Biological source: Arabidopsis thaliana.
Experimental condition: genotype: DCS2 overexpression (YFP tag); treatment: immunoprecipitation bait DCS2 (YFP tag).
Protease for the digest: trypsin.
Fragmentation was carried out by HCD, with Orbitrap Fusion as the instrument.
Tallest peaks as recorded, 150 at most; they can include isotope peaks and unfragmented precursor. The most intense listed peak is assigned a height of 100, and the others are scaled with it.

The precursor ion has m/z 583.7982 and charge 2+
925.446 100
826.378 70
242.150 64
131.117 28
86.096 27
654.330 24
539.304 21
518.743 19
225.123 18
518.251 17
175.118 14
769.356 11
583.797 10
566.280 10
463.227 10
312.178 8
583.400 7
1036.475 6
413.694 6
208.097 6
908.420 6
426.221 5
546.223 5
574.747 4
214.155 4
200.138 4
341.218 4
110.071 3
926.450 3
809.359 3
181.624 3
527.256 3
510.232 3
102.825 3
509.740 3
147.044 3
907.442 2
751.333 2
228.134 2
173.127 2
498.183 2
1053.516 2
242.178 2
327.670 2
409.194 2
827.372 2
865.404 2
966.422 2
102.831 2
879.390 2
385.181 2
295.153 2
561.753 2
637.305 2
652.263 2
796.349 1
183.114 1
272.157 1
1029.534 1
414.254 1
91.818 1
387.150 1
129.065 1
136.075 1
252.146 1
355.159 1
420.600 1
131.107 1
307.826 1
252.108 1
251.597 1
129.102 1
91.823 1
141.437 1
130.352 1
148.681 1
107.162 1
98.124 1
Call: LQVGDDLNHR, probability 99%
Modified residues: none; Calculated mass: 1165.5840 Da; Precursor mass error: -1.8 ppm; Matched intensity: 80%; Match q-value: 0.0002; Measured neutral mass: 1165.582 Da; Order not fixed by the main ion series: none
Peak assignments:
175.118: y1+
312.178: y2+
426.221: y3+
539.304: y4+
654.330: y5+
327.670: y5++
769.356: y6+
385.181: y6++
826.378: y7+
413.694: y7++
925.446: y8+
463.227: y8++
527.256: y9++
242.150: b2+
341.218: b3+
295.153: y2-NH3+
409.194: y3-NH3+
637.305: y5-NH3+
809.359: y7-NH3+
907.442: y8-H2O+
908.420: y8-NH3+
1036.475: y9-NH3+
518.251: y9-H2O++
518.743: y9-NH3++
225.123: b2-NH3+
214.155: a2+
583.797: parent++
200.138: int. QV-CO
228.134: int. QV
252.108: int. NH
387.150: int. VGDD
86.096: immonium L/I
110.071: immonium H
926.450: y8+ isotope